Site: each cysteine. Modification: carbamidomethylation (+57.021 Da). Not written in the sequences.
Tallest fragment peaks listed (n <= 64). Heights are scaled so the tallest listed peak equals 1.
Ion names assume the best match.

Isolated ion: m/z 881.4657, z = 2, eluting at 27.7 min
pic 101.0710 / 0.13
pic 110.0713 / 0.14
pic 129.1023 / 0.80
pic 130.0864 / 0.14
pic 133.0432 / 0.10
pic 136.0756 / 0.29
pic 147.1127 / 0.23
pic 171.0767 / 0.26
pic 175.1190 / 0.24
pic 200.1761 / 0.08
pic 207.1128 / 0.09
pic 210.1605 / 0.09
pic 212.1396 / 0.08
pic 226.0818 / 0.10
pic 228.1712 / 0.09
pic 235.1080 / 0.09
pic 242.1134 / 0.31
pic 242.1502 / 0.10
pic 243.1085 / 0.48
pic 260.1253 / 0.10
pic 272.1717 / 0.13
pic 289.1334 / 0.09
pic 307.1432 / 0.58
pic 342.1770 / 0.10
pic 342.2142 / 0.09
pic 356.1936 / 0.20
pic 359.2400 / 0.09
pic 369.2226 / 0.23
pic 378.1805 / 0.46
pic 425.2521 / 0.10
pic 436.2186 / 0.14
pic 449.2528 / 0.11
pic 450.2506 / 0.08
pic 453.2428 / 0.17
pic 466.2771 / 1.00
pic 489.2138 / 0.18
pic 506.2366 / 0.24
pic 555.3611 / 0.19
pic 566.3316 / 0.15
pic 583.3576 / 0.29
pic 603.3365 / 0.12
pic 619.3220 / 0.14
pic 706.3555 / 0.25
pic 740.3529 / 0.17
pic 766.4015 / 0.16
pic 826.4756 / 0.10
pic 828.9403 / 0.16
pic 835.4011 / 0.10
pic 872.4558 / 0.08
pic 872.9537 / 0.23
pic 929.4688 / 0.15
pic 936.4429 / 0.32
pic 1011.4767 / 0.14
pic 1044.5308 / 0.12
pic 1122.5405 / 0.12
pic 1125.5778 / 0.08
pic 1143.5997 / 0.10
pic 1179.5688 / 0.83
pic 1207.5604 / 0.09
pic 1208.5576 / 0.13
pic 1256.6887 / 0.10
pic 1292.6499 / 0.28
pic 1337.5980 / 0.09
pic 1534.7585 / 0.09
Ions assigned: immonium Q (101.07); y1-H2O (129.10); y1-NH3 (130.09); immonium C(cam) (133.04); y1 (147.11); a2 (200.18); b2-H2O (210.16); b2 (228.17); int QI (242.15); int NQ (243.11); y2-H2O (289.13); y2 (307.14); int VNQ (342.18); b3 (342.21); int NQI (356.19); y3 (378.18); b4-NH3 (453.24); y4-NH3 (489.21); y4 (506.24); a5 (555.36); b5-NH3 (566.33); b5 (583.36); y5 (619.32); y6 (706.36); b8 (826.48); y7 (835.40); precursor-H2O^2+ (872.46); precursor-NH3^2+ (872.95); y8 (936.44); y10 (1122.54); b11-H2O (1125.58); b11 (1143.60); y11 (1179.57); b12 (1256.69); y12 (1292.65); y14 (1534.76)
Call: KVNQIGSVTESLQACK (prob. 0.50) or KVNQIGSVTESIQACK (prob. 0.50)
Measured neutral mass: 1760.917 Da

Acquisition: Sample source (organism): Homo sapiens. Recorded for this sample: run type: fraction series; strain: MHCC97H; material: cells; health: hepatocellular carcinoma; method: Q Exactive, data-dependent LC-MS/MS. Spectra were acquired by HCD fragmentation.